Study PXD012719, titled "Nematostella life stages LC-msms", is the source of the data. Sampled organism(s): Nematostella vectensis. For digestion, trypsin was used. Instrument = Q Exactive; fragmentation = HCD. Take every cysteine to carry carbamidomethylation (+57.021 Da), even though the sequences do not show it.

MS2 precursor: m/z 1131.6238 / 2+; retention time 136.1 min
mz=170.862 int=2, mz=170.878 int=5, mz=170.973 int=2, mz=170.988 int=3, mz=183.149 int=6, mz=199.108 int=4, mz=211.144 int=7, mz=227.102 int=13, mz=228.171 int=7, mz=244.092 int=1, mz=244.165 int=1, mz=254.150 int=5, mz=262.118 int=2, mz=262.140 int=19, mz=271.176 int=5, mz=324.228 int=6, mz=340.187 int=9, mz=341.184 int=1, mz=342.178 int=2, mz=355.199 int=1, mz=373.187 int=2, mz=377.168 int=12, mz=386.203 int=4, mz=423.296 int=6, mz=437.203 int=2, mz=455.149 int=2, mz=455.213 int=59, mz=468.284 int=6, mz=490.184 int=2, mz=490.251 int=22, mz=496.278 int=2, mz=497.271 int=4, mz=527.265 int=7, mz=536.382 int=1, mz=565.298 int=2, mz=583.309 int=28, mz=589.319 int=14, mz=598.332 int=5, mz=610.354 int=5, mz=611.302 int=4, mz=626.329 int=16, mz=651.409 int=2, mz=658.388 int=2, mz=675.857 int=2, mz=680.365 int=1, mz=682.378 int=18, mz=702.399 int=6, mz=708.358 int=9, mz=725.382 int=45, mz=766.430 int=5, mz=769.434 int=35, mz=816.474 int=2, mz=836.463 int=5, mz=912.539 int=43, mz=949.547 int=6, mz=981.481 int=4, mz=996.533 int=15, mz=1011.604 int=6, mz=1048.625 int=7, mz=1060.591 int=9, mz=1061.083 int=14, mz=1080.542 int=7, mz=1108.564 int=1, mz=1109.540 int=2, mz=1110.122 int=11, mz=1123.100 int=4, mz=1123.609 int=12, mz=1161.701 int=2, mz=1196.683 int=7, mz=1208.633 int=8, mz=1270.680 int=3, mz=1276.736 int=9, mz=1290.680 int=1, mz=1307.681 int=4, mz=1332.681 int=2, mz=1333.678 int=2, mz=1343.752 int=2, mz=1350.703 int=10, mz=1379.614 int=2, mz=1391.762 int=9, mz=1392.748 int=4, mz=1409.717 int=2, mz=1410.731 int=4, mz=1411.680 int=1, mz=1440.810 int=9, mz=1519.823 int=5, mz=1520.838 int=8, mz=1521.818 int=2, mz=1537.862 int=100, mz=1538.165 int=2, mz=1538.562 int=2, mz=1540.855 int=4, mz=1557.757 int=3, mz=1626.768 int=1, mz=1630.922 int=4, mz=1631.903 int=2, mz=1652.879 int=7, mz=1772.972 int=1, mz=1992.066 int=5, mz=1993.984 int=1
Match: [+43.0058]-VKPELDPPFGQVPLLVIDDK
Confidence in the match: good
Modified residues: carbamylation on the N-terminus | Molecular formula: C105H168N24O31 | Calculated monoisotopic mass: 2261.2307 Da | Share of listed intensity explained: 69% | Cleavages seen: 15 of 19 | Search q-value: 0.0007 | Species: Nematostella vectensis | Neutral mass: 2261.233 Da | Residues whose order the peaks leave open: P3-E4, G10-Q11, P13-L14, D19-K20
Peak identities: [(183.149, "internal PL-CO"), (199.108, "internal PE-CO"), (211.144, "internal PL"), (227.102, "internal PE"), (254.150, "b2-NH3"), (262.140, "y2"), (271.176, "b2"), (324.228, "internal PLL"), (340.187, "internal PEL"), (342.178, "internal PPF"), (355.199, "internal KPE"), (377.168, "y3"), (423.296, "internal VPLL"), (455.213, "internal PELD"), (468.284, "internal KPEL"), (490.251, "y4"), (497.271, "b4"), (527.265, "internal PPFGQ"), (536.382, "internal PLLVI"), (589.319, "y5"), (610.354, "b5"), (626.329, "b11++"), (651.409, "internal PLLVID"), (675.857, "b12++"), (702.399, "y6"), (708.358, "b6-NH3"), (725.382, "b6"), (769.434, "y14++"), (912.539, "y8"), (996.533, "y18++"), (1011.604, "y9"), (1060.591, "y19++"), (1123.100, "precursor-NH3++"), (1196.683, "y11"), (1332.681, "b12-H2O"), (1333.678, "b12-NH3"), (1343.752, "y12"), (1350.703, "b12"), (1440.810, "y13"), (1520.838, "y14-NH3"), (1537.862, "y14"), (1652.879, "y15"), (1772.972, "b16"), (1992.066, "y18")]